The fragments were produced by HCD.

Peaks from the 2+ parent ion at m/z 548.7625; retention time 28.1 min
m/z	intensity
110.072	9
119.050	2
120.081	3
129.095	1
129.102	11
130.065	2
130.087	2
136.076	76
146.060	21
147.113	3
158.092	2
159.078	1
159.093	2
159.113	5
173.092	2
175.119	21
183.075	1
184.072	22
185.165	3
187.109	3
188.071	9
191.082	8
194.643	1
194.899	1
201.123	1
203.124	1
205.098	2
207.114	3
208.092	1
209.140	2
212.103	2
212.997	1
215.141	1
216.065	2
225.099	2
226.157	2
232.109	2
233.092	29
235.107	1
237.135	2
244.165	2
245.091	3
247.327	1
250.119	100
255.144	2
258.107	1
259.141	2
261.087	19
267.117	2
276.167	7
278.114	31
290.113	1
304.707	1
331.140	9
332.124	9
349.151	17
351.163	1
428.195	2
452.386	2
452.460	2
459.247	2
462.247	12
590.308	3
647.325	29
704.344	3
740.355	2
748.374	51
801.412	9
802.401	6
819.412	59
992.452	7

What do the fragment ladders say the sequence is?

The precursor appears at m/z 548.7625 with charge 2+; its neutral mass is 1095.510 Da.

y series, C-terminal end first, starting from the mass of water plus a proton (19.018):
y1 175.119: +156.101 = R
y2 276.167: +101.048 = T
y3 462.247: +186.080 = W
y4 590.308: +128.061 = Q
y5 647.325: +57.017 = G
y6 748.374: +101.049 = T
y7 819.412: +71.038 = A
From the final y ion to the full peptide (MH+): 277.11 = a gap, perhaps N + Y

Starting from a proton (1.007), the b series reads from the N-terminus:
b2 278.114: +277.107 = a gap, perhaps N + Y
b3 349.151: +71.037 = A

From these steps alone: {277.107}ATGQWTR.

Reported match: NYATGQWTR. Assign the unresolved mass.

277.107 = NY (calculated 277.106)
The peptide's calculated mass is 1095.510 Da.

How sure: very high
Ions assigned: 250.12 is a2; 136.08 is Y immonium; 819.41 is y7; 748.37 is y6; 278.11 is b2; 647.33 is y5; 175.12 is y1; 261.09 is b2-NH3; 349.15 is b3; 462.25 is y3; 332.12 is b3-NH3; 331.14 is b3-H2O; 276.17 is y2; 207.11 is int YA-CO; 590.31 is y4; 159.09 is W immonium; 173.09 is int AT; 259.14 is y2-NH3; 158.09 is y1-NH3; 235.11 is int YA; 159.08 is int TG